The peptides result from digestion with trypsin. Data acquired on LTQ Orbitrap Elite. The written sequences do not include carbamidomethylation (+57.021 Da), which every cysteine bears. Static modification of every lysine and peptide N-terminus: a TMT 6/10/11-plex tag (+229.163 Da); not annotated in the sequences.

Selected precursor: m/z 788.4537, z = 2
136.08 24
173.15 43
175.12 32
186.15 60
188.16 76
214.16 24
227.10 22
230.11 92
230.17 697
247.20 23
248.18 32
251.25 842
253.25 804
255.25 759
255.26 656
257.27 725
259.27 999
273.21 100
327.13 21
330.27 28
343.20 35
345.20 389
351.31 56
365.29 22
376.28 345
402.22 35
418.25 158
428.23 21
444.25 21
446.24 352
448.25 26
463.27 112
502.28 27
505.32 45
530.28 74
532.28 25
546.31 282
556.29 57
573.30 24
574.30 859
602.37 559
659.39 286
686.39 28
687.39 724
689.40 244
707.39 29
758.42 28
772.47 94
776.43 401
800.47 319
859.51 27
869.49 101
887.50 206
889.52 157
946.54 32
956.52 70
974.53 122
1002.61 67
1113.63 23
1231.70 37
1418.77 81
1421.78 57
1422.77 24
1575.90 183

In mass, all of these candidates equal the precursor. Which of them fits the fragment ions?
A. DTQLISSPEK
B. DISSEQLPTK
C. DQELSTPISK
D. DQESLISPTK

A

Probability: 99%
Identified fragments:
- y1, 376.28
- y2, 505.32
- y3, 602.37
- y4, 689.40
- y5, 776.43
- y6, 889.52
- y7, 1002.61
- y9, 1231.70
- b1, 345.20
- b2, 446.24
- b3, 574.30
- b4, 687.39
- b5, 800.47
- b6, 887.50
- b7, 974.53
- y5-H2O, 758.42
- y8-NH3, 1113.63
- b2-H2O, 428.23
- b3-H2O, 556.29
- b6-H2O, 869.49
- b7-H2O, 956.52
- a2, 418.25
- a3, 546.31
- a4, 659.39
- a5, 772.47
- a6, 859.51
- a7, 946.54
- precursor, 1575.90
- int PE, 227.10
- int TQ, 230.11
- int TQL, 343.20
- cleaved tag, 230.17